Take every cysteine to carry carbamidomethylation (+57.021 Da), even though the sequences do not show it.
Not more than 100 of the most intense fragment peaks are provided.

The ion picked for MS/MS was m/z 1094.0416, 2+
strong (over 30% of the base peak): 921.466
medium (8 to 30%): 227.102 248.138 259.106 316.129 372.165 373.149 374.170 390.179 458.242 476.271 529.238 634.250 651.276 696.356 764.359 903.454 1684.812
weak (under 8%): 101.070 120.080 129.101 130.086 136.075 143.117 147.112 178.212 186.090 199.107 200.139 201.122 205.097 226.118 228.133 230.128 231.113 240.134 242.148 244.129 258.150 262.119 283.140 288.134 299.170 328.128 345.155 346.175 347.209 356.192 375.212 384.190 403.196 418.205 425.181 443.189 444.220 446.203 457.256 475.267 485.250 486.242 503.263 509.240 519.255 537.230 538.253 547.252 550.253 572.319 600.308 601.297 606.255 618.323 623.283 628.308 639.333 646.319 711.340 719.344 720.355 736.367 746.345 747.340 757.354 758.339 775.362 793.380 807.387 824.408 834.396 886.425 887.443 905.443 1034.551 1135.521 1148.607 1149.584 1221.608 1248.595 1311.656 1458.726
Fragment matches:
ion	m/z
a1	101.070
Imm-F	120.080
y1-H2O	129.101
y1-NH3	130.086
Imm-Y	136.075
y1	147.112
internal PE-CO	199.107
internal NI-CO	200.139
internal TV	201.122
internal FG	205.097
internal PQ	226.118
internal PE	227.102
internal NI	228.133
a2	248.138
y2-H2O	258.150
b2-NH3	259.106
internal FGG	262.119
internal PQG	283.140
b3-NH3	316.129
b4-H2O	372.165
b4-NH3	373.149
internal PEF	374.170
b4	390.179
internal FYN	425.181
internal PQGY	446.203
a5	475.267
y4	476.271
b5-H2O	485.250
b5-NH3	486.242
b5	503.263
internal PEFY	537.230
internal PQGYT	547.252
a6	572.319
b6	600.308
y5	639.333
internal PQGYTV	646.319
internal PEFYN	651.276
y6	696.356
b7-H2O	711.340
internal PEFYNI	764.359
y7-NH3	807.387
y7	824.408
y14-NH3^2+	834.396
y8-H2O	903.454
y8	921.466
y9	1034.551
b10-H2O	1135.521
y10	1148.607
b11-H2O	1248.595
y11	1311.656
y12	1458.726
y14	1684.812
Matches:
* QFGGLPEFYNIPQGYTVEK (99%)
PTMs: none
Calculated mass: 2186.0684 Da
Precursor error: +0.1 ppm
Backbone bonds with an ion: 13 of 18
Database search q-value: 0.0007

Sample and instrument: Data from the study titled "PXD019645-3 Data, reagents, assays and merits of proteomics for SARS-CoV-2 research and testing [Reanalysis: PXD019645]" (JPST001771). Sample conditions: material: cells. The proteins underwent trypsin digestion. Data were collected on Orbitrap Fusion Lumos.